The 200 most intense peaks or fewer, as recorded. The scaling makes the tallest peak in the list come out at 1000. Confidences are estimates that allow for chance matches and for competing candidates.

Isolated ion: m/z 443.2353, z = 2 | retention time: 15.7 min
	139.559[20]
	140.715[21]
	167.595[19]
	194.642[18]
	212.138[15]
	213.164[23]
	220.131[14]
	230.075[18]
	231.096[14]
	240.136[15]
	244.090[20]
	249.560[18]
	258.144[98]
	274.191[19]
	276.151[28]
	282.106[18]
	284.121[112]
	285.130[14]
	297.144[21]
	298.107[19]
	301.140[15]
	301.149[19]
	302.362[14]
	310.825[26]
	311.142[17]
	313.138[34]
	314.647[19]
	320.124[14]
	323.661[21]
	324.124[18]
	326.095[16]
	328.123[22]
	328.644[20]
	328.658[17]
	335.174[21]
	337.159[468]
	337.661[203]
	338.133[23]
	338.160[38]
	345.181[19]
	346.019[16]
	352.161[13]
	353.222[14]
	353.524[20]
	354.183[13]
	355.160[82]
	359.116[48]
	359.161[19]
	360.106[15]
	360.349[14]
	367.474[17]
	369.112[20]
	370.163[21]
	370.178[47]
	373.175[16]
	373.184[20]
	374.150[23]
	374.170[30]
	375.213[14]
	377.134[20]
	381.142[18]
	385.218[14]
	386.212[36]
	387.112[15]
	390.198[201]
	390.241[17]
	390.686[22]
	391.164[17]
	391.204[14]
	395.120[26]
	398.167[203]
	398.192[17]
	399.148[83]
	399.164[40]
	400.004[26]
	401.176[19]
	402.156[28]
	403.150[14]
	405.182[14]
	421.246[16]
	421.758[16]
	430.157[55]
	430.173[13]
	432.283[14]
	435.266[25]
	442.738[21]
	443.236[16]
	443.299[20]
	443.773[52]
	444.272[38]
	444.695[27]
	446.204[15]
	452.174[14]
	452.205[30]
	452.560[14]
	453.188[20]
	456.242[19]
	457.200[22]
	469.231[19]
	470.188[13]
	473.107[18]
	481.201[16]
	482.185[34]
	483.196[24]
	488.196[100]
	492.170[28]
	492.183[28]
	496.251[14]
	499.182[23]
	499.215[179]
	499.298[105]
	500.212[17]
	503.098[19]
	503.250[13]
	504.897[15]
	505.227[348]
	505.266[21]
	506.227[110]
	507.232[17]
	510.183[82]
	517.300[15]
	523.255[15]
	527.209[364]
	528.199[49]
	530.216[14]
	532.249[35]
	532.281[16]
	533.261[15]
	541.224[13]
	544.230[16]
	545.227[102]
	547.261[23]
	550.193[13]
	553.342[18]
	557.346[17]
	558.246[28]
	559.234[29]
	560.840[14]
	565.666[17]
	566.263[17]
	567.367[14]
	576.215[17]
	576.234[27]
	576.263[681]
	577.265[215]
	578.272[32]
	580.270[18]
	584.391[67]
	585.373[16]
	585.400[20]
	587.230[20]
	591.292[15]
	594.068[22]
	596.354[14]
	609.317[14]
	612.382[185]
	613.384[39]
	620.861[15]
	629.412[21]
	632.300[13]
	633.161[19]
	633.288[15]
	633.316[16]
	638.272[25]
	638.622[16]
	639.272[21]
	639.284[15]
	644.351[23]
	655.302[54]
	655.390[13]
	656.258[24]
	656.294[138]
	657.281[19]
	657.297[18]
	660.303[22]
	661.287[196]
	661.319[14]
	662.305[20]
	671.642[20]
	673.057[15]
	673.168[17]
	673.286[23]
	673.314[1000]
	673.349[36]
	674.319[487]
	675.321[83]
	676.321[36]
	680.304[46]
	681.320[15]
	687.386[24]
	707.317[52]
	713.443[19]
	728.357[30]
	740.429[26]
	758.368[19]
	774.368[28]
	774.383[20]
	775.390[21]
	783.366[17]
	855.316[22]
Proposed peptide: LVPADNEK, 99%
Modifications: none
Molecular formula: C38H64N10O14
Calculated mass: 884.4603 Da
Precursor mass error: -4.9 ppm
Intensity explained: 54%
From protein: Dihydrolipoyllysine-residue acetyltransferase component of pyruvate dehydrogenase complex, mitochondrial (DLAT, P10515)
Residues: 597-604
Taxon: Homo sapiens
Peak assignments:
213.164 b2
230.075 int(DN)
244.090 int(NE)
258.144 y2-H2O
276.151 y2
328.644 y6-NH3++
337.159 y6++
337.661 y6++ M+1
338.160 y6++ M+2
373.175 y3-NH3
390.198 y3
398.167 int(PADN)
430.157 int(ADNE)
443.236 precursor++
488.196 y4-NH3
505.227 y4
506.227 y4 M+1
507.232 y4 M+2
527.209 int(PADNE)
558.246 y5-H2O
559.234 y5-NH3
576.263 y5
577.265 y5 M+1
578.272 y5 M+2
655.302 y6-H2O
656.294 y6-NH3
657.297 y6-NH3 M+1
673.314 y6
674.319 y6 M+1
675.321 y6 M+2
676.321 y6 M+3

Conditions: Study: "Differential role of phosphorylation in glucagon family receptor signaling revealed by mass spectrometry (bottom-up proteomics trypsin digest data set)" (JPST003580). The sample was sourced from Homo sapiens. The enzyme used for digestion was trypsin.